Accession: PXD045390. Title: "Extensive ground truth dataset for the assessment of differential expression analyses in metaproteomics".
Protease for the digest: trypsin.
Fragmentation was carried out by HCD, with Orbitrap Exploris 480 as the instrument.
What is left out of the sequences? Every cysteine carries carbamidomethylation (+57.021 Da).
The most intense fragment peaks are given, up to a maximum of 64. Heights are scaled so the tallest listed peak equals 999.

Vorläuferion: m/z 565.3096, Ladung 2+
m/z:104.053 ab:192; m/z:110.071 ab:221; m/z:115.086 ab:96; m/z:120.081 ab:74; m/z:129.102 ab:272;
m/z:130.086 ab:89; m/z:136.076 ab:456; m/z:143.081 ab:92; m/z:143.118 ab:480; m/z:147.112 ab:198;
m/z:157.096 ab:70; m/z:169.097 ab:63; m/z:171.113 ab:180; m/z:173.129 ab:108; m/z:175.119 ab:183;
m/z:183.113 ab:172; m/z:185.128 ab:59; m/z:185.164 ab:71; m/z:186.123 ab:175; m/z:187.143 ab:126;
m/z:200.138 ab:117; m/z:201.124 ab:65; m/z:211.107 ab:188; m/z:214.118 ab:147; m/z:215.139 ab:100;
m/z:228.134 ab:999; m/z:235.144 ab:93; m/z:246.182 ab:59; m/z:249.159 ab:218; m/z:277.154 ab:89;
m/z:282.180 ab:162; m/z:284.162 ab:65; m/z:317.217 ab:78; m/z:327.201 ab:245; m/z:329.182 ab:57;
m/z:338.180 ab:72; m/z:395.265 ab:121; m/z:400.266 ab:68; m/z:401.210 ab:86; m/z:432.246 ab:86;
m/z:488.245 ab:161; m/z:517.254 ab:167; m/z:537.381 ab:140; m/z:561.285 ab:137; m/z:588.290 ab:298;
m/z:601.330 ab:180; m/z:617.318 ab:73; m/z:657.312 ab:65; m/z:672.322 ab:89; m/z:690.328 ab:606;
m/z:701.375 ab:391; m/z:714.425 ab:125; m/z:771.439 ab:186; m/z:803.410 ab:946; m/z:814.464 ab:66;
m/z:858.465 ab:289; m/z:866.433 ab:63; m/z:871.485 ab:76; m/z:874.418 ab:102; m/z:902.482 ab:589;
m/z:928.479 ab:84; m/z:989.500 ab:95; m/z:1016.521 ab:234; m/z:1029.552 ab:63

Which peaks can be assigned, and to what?
147.112 -> y1 +K, 246.182 -> y2 +V, 317.217 -> y3 +A, 432.246 -> y4 +D, 561.285 -> y5 +E, 690.328 -> y6 +E, 803.410 -> y7 +L, 902.482 -> y8 +V, 1016.521 -> y9 +N, 228.134 -> b2 +LN, 327.201 -> b3 +V, 129.102 -> y1-H2O, 130.086 -> y1-NH3, 672.322 -> y6-H2O, 211.107 -> b2-NH3, 200.138 -> a2, 143.118 -> int AV-CO, 171.113 -> int AV, 186.123 -> int NV-CO, 214.118 -> int NV

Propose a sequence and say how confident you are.
LNVLEEDAVK
Conf.: 99%
Other contenders: n/a
Likely also present: AAMSGLLSPER, 2+, precursor 566.30. Ions: 143.081 -> b2, 175.119 -> y1, 488.245 -> y4, 601.330 -> y5, 771.439 -> y7, 858.465 -> y8, 989.500 -> y9